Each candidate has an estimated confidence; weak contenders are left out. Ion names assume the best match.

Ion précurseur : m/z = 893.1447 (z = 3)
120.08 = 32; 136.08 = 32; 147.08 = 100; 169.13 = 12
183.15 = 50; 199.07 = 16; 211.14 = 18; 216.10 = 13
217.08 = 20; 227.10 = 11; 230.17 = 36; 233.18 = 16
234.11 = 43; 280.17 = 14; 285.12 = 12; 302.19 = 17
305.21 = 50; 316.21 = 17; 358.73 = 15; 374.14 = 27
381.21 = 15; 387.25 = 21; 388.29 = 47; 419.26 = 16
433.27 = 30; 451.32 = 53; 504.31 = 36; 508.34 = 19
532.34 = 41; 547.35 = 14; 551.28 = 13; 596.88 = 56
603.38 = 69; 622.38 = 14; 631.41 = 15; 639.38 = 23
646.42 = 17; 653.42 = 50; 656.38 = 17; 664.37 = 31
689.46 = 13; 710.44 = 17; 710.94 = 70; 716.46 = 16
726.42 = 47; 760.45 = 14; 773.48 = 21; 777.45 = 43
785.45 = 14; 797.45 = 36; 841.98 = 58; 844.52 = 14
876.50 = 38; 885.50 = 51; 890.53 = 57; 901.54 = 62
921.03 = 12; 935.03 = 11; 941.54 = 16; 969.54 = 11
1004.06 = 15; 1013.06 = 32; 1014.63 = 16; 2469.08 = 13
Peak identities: {"451.32": "y1 +K[+304.2071]", "508.34": "y2 +G", "622.38": "y3 +N", "785.45": "y4 +Y", "941.54": "y6 +GV", "551.28": "b2 +[+304.2071]-DM", "664.37": "b3 +I", "777.45": "b4 +I", "890.53": "b5 +L", "136.08": "immonium Y", "305.21": "intact tag"}
ID: [+304.2071]-DMIILPEM[+15.9949]VGSMVGVYNGK[+304.2071]
Certainty: tentative, 55%
Other candidates: [+304.2071]-DMIILPEMVGSM[+15.9949]VGVYNGK[+304.2071] [tentative, 45%]
Source protein: Small ribosomal subunit protein uS19 (RPS15, P62841) | Protein's organism: Homo sapiens | Neutral mass: 2676.412 Da

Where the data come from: Taxonomy: Homo sapiens. Sample details: strain: LNCaP; material: nuclear lysate. Digestion: trypsin. Precursors were fragmented using HCD; instrument: Orbitrap Exploris 480.